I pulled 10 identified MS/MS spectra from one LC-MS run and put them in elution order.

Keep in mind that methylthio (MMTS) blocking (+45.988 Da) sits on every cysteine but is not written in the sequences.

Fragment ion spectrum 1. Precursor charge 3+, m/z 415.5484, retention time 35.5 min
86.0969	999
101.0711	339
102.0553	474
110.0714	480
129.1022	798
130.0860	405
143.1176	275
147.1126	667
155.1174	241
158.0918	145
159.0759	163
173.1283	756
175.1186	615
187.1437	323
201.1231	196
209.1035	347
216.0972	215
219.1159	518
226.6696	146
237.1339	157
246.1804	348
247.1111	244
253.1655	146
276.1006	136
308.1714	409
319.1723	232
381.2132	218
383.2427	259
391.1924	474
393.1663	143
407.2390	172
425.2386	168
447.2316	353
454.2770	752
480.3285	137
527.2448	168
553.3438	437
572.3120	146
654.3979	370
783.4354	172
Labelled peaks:
101.0711	Q immonium
102.0553	E immonium
110.0714	H immonium
129.1022	y1-H2O
130.0860	y1-NH3
147.1126	y1
219.1159	a2
246.1804	y2
247.1111	b2
308.1714	int VAH
383.2427	y3
407.2390	int VAHV
454.2770	y4
527.2448	b5-CH4SO
553.3438	y5
654.3979	y6
783.4354	y7
Peptide call: M(ox)VSQETVAHVK [99%]

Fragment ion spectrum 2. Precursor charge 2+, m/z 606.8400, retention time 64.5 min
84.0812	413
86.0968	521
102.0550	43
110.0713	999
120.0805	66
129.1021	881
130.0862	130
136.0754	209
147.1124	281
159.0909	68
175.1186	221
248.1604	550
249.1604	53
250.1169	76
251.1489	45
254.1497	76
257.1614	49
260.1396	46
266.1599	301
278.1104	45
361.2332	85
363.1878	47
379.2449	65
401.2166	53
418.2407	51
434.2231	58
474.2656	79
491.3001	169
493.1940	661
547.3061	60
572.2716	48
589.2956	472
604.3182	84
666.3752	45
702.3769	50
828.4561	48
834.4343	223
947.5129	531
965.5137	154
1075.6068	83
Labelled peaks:
84.0812	K-NH3 immonium
86.0968	L/I immonium
110.0713	H immonium
129.1021	y1-H2O
130.0862	y1-NH3
147.1124	y1
159.0909	W immonium
248.1604	y2
266.1599	b2
361.2332	b3-H2O
363.1878	y3
379.2449	b3
401.2166	int LTW
434.2231	y4
474.2656	y8^2
547.3061	y5
666.3752	b5
834.4343	y7
947.5129	y8
965.5137	b8
1075.6068	y9
Peptide call: HKLTWLADTK [99%]

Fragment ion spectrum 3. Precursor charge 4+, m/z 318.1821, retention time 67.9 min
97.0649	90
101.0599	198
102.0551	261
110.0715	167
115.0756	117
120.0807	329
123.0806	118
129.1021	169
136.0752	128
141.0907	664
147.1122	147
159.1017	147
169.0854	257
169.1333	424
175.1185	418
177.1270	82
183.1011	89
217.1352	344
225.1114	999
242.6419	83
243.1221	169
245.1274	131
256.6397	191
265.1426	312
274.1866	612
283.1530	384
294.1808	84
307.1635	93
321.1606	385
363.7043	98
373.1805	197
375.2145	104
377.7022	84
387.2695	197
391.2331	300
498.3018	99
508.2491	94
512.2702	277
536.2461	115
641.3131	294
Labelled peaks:
102.0551	E immonium
110.0715	H immonium
120.0807	F immonium
175.1185	y1
256.6397	b4^2
274.1866	y2
321.1606	b5^2
375.2145	b3
377.7022	b6^2
387.2695	y3
498.3018	y4-H2O
512.2702	b4
641.3131	b5
Peptide call: RFAHEIELVR [99%]

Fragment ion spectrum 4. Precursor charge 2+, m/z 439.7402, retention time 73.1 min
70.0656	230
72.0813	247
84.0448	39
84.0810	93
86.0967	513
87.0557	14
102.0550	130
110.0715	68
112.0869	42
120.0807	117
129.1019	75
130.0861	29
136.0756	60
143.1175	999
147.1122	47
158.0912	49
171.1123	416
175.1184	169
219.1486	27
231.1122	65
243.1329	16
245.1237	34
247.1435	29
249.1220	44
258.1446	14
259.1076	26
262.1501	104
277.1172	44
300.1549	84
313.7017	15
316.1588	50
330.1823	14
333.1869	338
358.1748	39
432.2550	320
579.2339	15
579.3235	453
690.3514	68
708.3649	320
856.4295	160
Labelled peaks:
72.0813	V immonium
84.0448	E-H2O immonium
86.0967	L/I immonium
102.0550	E immonium
112.0869	R-NH3 immonium
120.0807	F immonium
143.1175	a2
158.0912	y1-NH3
171.1123	b2
175.1184	y1
219.1486	int FV-CO
243.1329	int LE
245.1237	y2-NH3
247.1435	int FV
249.1220	int EF-CO
258.1446	int VAS
259.1076	int EF-H2O
262.1501	y2
277.1172	int EF
300.1549	b3
316.1588	y3-NH3
333.1869	y3
432.2550	y4
579.3235	y5
690.3514	y6-H2O
708.3649	y6
Peptide call: GLEFVASR [99%]

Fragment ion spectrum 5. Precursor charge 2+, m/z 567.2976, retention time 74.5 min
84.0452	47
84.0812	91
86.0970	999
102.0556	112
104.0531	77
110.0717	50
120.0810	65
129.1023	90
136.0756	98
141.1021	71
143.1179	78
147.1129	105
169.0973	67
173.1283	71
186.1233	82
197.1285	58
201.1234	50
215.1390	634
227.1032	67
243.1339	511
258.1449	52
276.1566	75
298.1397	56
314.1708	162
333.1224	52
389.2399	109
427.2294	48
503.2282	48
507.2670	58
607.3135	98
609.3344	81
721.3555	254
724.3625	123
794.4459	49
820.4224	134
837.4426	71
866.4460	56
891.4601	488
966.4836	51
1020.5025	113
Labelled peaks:
84.0452	E-H2O immonium
84.0812	K-NH3 immonium
86.0970	L/I immonium
102.0556	E immonium
104.0531	M immonium
129.1023	y1-H2O
147.1129	y1
215.1390	a2
243.1339	b2
258.1449	y2-H2O
276.1566	y2
314.1708	b3
333.1224	int NSM
389.2399	y3
607.3135	y5
721.3555	y6
820.4224	y7
891.4601	y8
1020.5025	y9
Peptide call: LEAVNSMIEK [99%]

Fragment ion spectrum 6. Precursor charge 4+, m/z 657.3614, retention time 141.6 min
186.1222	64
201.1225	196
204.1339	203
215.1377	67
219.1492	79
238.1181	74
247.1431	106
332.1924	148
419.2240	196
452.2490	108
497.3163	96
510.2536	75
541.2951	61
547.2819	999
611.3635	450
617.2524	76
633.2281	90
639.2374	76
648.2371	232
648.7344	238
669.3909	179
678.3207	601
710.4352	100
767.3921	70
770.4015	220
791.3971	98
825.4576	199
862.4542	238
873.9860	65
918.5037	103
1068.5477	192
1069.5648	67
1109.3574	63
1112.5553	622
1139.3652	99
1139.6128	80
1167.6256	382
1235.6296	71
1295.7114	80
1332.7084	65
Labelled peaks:
186.1222	y2-H2O
204.1339	y2
215.1377	int TL
332.1924	y4
419.2240	y5
497.3163	b4
541.2951	int PGTLTA
547.2819	y7
611.3635	b5
678.3207	y8
710.4352	b6
791.3971	y9
825.4576	b7
862.4542	y10
873.9860	b16-H2O^2
918.5037	b17^2
1068.5477	b9
1139.6128	b22-NH3^2
1167.6256	b10
1295.7114	b11
Peptide call: RILNNVDGWVKPGTLTALMGASGAGK [99%]

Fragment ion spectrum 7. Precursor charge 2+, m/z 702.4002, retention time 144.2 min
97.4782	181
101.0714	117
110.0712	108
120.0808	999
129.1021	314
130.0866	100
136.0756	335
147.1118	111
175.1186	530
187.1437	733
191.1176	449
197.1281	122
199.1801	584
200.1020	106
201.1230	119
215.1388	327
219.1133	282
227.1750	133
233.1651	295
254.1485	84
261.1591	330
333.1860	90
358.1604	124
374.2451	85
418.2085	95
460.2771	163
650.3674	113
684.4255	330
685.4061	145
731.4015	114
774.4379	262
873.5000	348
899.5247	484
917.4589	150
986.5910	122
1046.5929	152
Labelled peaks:
101.0714	Q immonium
120.0808	F immonium
129.1021	y1-H2O
130.0866	y1-NH3
147.1118	y1
191.1176	a2
219.1133	b2
418.2085	b4
460.2771	y4
774.4379	y7
873.5000	y8
986.5910	y9
Peptide call: AFAQLVNTVLAEK [90%]

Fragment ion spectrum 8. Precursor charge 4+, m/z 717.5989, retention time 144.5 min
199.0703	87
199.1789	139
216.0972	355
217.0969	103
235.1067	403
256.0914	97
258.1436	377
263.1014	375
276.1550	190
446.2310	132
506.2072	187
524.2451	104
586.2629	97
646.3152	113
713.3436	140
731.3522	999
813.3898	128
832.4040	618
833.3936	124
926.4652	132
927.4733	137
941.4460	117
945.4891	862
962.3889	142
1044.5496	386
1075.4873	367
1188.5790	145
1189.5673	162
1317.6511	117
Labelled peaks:
216.0972	int SQ
235.1067	a2
258.1436	y2-H2O
263.1014	b2
276.1550	y2
506.2072	y4
586.2629	b10-NH3^2
713.3436	prec-NH3^4
731.3522	y6
832.4040	y7
927.4733	y8-H2O
945.4891	y8
962.3889	b8
1044.5496	y9
1075.4873	b9
1188.5790	b10
1317.6511	y12
Peptide call: FDDGVQHYLISQFGSEVLTPKDDEK [90%]

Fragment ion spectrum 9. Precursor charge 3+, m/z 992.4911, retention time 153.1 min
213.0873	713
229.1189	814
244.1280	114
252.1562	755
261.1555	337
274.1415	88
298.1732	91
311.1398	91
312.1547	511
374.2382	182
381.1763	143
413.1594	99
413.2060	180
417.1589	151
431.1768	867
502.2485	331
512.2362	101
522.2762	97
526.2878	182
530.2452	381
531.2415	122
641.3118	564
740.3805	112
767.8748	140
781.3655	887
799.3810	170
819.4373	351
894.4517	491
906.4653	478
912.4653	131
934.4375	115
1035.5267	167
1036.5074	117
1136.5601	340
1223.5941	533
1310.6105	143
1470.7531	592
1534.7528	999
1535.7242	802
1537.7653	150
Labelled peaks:
213.0873	int PD
229.1189	b2
244.1280	y2-NH3
261.1555	y2
298.1732	int PLS
312.1547	int DVP
374.2382	y3
413.2060	int PLSD
431.1768	b4
502.2485	a5
512.2362	b5-H2O
526.2878	int PLSDL
530.2452	b5
641.3118	int PLSDLD
740.3805	b7
767.8748	y14^2
819.4373	y7
894.4517	y17-H2O^2
906.4653	y8
1136.5601	y10
1223.5941	y11
1310.6105	b13-H2O
1534.7528	y14
Peptide call: DLSDVPLSDLDGTIPDVSTESGQLM(ox)INK [90%]

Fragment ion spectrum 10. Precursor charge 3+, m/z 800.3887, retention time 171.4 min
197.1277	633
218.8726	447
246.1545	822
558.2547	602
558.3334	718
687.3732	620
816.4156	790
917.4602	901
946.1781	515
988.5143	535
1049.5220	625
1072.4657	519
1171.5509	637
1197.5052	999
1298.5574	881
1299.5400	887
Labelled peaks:
197.1277	int PV
246.1545	y2
558.2547	b5
558.3334	y5
687.3732	y6
816.4156	y7
917.4602	y8
988.5143	b9
1197.5052	y10
1298.5574	y11
Peptide call: VDM(ox)PVIFGLLTCMTEEQALAR [90%]

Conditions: The biological source of the sample is Saccharomyces cerevisiae. Yeast grown in YPD to mid-log phase and lysed by cryogrinding with NEM. Lysate was native or urea-denatured, then pulled down with OtUBD or control resin and eluted with glycine pH 2.5. Proteins were MMTS-alkylated, trypsin-digested and analysed by LC-MS/MS on a Q Exactive. Experimental condition: material: whole cell lysate, affinity pulldown eluate; medium: YPD; time: mid-exponential phase. Digested with trypsin. The data come from Q Exactive.